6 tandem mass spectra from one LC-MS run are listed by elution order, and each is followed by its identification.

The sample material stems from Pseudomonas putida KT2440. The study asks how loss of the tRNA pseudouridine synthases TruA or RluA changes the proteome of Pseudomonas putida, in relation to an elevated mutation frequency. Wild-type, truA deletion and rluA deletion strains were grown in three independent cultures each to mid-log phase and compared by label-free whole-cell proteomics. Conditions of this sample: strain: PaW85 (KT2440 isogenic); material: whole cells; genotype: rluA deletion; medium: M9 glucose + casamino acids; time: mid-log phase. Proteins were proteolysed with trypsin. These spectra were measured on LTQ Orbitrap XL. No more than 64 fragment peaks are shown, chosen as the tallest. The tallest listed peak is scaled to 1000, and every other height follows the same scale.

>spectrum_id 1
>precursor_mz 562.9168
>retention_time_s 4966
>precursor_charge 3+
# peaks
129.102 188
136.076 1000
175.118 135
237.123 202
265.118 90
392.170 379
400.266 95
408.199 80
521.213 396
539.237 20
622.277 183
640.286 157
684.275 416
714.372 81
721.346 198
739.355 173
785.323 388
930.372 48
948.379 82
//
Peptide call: AAHQMTVYTYEGC[+57.0215]R
Probability correct: 0.99
Close rivals: n/a
Peaks accounted for:
mz,ion
136.076,imm Y
175.118,y1
237.123,int YT-CO
265.118,int YT
392.170,y3
408.199,b4
521.213,y4
539.237,b5
622.277,b6-H2O
640.286,b6
684.275,y5
721.346,b7-H2O
739.355,b7
785.323,y6
930.372,y7-H2O
948.379,y7

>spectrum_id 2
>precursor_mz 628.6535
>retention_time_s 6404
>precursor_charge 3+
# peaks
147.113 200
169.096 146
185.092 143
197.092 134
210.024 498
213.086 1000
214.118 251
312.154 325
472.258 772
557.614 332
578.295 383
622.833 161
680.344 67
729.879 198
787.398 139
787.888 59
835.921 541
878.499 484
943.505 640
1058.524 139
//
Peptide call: VNPDVDAGTHPYISTGLK
Probability correct: 0.90
Close rivals: n/a
Peaks accounted for:
mz,ion
147.113,y1
197.092,b2-NH3
214.118,b2
312.154,int PDV
557.614,y16(3+)
622.833,y12(2+)
680.344,y13(2+)
729.879,y14(2+)
787.398,y15(2+)
835.921,y16(2+)
878.499,y8

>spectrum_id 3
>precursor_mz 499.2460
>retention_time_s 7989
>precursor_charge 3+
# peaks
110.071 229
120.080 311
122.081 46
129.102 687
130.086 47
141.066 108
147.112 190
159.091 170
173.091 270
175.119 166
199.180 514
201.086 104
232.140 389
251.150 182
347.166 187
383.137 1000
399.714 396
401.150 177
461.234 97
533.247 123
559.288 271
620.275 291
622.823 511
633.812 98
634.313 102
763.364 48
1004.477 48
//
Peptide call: AEYKVGDISWDGR
Probability correct: 0.99
Close rivals: n/a
Peaks accounted for:
mz,ion
159.091,imm W
173.091,a2
175.119,y1
201.086,b2
232.140,y2
347.166,y3
533.247,y4
620.275,y5
763.364,b7
1004.477,y9

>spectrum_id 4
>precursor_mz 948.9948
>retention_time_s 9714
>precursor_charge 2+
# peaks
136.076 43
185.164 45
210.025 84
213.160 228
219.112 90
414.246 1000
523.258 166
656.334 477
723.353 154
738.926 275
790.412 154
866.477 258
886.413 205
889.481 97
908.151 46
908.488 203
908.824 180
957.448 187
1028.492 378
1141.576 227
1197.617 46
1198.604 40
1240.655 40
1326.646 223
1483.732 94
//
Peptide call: VLLDTDVLAAYHGDPAAR
Probability correct: 0.90
Close rivals: n/a
Peaks accounted for:
mz,ion
136.076,imm Y
185.164,a2
213.160,b2
414.246,y4
723.353,y7
886.413,y8
957.448,y9
1028.492,y10
1141.576,y11
1483.732,b14

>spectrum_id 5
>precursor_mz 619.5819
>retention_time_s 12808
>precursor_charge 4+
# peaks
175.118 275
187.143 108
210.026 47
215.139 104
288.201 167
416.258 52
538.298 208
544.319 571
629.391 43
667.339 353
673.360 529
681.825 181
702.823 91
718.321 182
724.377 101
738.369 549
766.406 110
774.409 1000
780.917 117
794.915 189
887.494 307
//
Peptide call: ITDEIRKEFDDLIITEQQLR
Probability correct: 0.99
Close rivals: n/a
Peaks accounted for:
mz,ion
175.118,y1
187.143,a2
215.139,b2
288.201,y2
416.258,y3
544.319,y4
673.360,y5
681.825,b11(2+)
738.369,b12(2+)
774.409,y6
794.915,b13(2+)
887.494,y7

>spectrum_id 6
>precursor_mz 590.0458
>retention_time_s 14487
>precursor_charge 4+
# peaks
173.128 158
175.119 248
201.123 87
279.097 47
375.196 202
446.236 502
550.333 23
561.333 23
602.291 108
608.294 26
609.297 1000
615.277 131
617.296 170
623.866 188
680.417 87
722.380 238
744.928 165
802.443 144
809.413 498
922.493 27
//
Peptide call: QKQYAPMSIADMALSLYAAER
Probability correct: 0.90
Close rivals: n/a
Peaks accounted for:
mz,ion
173.128,int SI-CO
175.119,y1
201.123,int SI
375.196,y3
446.236,y4
602.291,b5-NH3
608.294,b11-H2O(2+)
609.297,y5
615.277,int PMSIAD
617.296,b11(2+)
722.380,y6
809.413,y7
922.493,y8